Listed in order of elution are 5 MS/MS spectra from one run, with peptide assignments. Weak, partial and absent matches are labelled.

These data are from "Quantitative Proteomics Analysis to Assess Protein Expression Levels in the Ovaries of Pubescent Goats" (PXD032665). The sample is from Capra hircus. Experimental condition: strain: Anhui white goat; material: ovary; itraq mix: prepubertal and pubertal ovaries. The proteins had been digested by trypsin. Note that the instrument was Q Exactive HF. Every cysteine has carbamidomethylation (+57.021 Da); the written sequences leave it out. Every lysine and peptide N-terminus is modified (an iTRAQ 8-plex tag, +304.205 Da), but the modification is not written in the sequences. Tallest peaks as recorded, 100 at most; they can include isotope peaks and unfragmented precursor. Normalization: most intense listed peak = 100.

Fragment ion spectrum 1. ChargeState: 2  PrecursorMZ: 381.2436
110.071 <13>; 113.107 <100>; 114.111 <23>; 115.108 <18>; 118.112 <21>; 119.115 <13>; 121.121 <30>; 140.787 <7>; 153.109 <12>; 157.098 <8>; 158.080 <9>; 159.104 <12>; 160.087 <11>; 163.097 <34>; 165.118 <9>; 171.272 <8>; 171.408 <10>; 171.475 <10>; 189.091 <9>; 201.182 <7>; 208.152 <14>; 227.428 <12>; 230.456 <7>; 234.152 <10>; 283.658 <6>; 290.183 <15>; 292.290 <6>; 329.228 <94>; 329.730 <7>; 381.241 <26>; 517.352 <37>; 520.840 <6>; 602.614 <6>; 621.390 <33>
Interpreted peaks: no ion series assigned
Likeliest peptide: no reliable match
Precursor neutral mass: 760.473 Da

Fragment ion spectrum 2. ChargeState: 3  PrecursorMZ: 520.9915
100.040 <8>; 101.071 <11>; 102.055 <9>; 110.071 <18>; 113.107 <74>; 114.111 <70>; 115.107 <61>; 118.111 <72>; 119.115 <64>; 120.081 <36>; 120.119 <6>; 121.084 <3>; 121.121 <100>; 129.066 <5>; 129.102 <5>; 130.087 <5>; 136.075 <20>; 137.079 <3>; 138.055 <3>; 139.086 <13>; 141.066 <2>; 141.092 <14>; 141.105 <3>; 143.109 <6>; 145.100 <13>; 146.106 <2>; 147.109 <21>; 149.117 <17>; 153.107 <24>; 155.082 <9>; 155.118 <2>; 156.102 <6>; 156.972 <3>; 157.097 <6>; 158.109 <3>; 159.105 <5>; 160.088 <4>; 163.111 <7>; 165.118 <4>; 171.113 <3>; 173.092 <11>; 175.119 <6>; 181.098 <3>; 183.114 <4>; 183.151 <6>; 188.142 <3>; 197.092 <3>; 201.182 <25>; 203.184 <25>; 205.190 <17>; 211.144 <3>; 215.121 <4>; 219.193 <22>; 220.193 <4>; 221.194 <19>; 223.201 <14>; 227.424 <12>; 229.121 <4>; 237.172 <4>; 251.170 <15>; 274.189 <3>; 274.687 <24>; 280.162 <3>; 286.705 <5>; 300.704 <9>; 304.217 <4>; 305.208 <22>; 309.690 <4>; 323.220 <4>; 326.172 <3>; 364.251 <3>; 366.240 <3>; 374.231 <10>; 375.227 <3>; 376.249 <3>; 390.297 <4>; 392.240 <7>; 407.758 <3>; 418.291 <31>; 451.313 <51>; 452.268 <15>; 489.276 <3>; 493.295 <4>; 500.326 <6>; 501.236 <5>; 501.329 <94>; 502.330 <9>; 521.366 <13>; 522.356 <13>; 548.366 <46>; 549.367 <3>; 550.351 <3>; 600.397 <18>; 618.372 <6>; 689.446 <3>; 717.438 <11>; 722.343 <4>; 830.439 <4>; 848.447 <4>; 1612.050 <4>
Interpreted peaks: no ion series assigned
Likeliest peptide: not identified
Precursor neutral mass: 1559.953 Da

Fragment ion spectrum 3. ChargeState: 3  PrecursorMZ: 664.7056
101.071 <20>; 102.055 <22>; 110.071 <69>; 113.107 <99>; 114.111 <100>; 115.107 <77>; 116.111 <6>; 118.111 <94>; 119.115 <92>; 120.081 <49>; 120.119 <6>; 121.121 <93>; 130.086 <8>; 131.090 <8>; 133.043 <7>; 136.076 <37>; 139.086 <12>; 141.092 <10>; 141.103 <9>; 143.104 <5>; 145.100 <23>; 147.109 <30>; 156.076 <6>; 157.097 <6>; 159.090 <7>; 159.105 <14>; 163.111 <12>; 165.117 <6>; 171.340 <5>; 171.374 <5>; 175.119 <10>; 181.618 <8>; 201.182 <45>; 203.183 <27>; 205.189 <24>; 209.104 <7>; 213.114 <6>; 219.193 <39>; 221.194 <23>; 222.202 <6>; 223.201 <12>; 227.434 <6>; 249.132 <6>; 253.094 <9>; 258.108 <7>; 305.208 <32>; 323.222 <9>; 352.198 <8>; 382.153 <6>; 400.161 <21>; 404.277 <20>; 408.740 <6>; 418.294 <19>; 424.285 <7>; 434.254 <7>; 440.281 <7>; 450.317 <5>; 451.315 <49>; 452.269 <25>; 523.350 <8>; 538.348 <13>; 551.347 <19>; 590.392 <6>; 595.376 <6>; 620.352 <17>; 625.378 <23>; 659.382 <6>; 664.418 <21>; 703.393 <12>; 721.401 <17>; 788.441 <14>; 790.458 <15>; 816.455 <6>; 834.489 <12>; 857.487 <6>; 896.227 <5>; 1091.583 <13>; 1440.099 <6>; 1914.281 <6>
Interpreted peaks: y1+ 451.315 | y2+ 538.348 | y3+ 625.378 | y4+ 788.441 | b1+ 404.277 | b3+ 620.352 | b4+ 721.401 | b5+ 834.489 | b7+ 1091.583 | b4-H2O+ 703.393 | imm. Q 101.071 | imm. E 102.055 | imm. Y 136.076 | reporter ion 113.107 | reporter ion 114.111 | reporter ion 115.107 | reporter ion 116.111 | reporter ion 118.111 | reporter ion 119.115 | reporter ion 120.119 | reporter ion 121.121
Likeliest peptide: VSETLQEIYSSK [99%]
Mods: only the fixed ones | Error: -4.4 ppm | Explained intensity: 52% | Bond coverage: 9 of 11 | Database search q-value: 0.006 | Precursor neutral mass: 1991.095 Da

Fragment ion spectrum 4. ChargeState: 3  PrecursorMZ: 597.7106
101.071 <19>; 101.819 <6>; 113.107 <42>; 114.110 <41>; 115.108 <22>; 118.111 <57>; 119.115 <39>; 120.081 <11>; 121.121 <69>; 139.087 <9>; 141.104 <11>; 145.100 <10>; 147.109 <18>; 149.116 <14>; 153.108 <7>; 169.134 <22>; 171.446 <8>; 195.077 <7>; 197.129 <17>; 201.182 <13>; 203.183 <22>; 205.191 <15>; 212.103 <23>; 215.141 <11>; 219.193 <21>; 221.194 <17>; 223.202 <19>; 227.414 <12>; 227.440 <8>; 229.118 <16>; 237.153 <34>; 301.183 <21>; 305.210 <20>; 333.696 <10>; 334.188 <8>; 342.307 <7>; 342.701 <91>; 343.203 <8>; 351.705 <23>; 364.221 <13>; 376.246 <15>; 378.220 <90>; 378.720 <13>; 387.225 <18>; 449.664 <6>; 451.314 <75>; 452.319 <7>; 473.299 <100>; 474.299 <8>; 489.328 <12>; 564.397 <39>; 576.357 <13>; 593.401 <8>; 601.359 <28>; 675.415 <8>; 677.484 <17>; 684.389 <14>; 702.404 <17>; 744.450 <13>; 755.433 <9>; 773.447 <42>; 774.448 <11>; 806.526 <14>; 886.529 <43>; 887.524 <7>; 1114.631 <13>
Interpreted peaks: no ion series assigned
Likeliest peptide: unknown
Precursor neutral mass: 1790.110 Da

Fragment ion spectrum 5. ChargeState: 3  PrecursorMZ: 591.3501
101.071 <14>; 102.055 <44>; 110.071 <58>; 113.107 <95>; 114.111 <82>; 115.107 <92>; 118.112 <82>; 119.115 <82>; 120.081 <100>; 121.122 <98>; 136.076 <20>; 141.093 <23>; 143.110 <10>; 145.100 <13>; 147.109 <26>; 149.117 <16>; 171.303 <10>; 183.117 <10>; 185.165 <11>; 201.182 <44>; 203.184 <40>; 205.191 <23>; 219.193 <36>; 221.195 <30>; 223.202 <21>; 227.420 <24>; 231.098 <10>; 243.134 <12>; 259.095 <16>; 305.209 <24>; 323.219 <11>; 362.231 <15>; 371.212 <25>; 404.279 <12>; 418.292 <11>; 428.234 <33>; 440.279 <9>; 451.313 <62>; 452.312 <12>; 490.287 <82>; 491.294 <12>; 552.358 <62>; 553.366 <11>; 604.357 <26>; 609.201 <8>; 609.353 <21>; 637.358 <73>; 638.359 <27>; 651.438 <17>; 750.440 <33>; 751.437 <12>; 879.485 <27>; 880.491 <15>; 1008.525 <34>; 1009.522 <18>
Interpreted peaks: y1+ 451.313 | y2+ 552.358 | y3+ 651.438 | b1+ 362.231 | b2+ 490.287 | b3+ 637.358 | b4+ 750.440 | b5+ 879.485 | b6+ 1008.525 | a3+ 609.353 | imm. Q 101.071 | imm. E 102.055 | whole tag 305.209 | reporter ion 113.107 | reporter ion 114.111 | reporter ion 115.107 | reporter ion 118.112 | reporter ion 119.115 | reporter ion 121.122 | b2+ M+1 491.294 | y2+ M+1 553.366 | b3+ M+1 638.359 | b4+ M+1 751.437 | b5+ M+1 880.491 | b6+ M+1 1009.522
Likeliest peptide: GQFIEELVTK [99%]
Mods: only the fixed ones | Error: -3.2 ppm | Explained intensity: 62% | Bond coverage: 9 of 9 | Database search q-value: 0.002 | Precursor neutral mass: 1771.028 Da